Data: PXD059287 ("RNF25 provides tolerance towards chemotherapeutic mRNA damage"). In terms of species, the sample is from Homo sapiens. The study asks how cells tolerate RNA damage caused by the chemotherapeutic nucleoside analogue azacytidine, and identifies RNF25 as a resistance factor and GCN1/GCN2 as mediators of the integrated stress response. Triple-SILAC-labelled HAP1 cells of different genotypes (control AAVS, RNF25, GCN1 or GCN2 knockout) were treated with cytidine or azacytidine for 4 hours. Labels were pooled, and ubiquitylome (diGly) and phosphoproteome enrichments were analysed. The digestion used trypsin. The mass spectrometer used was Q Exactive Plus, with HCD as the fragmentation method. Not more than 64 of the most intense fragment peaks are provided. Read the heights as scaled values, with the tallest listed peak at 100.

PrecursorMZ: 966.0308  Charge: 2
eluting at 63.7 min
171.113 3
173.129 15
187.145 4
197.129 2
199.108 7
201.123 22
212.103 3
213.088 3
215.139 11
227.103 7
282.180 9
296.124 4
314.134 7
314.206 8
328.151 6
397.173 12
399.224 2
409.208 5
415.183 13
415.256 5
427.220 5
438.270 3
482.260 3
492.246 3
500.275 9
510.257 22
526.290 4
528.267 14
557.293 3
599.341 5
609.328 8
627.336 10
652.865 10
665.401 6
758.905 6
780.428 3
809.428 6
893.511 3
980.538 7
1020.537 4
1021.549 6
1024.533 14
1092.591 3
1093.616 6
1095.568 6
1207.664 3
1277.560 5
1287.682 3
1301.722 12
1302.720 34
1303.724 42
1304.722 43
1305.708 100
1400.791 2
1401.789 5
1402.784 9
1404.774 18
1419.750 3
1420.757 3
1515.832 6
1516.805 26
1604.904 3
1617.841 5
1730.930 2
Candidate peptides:
  TVITPDPNLSIDQVGVPR(+10.01)	99%
Formula: C78[13C]6H141N19[15N]4O28; Precursor mass error: +3.7 ppm; Cleavages seen: 13 of 17; From protein: DNA-directed RNA polymerase II subunit RPB1 (POLR2A, P24928); Residues: 365-382; Taxon: Homo sapiens; Stretches of unproven order: T1-V2, Q13-V14, G15-V16, P17-R18
Assigned peaks:
* 282.180 = y2
* 438.270 = y4
* 665.401 = y6
* 780.428 = y7
* 893.511 = y8
* 980.538 = y9
* 1093.616 = y10
* 1207.664 = y11
* 1304.722 = y12
* 652.865 = y12++
* 1419.750 = y13
* 1516.805 = y14
* 758.905 = y14++
* 1617.841 = y15
* 809.428 = y15++
* 1730.930 = y16
* 201.123 = b2
* 314.206 = b3
* 415.256 = b4
* 627.336 = b6
* 482.260 = y9-NH3++
* 1287.682 = y12-NH3
* 609.328 = b6-H2O
* 1020.537 = b10-H2O
* 173.129 = a2
* 599.341 = a6
* 296.124 = int(TPD-H2O)
* 314.134 = int(TPD)
* 427.220 = int(ITPD)
* 1420.757 = y13 isotope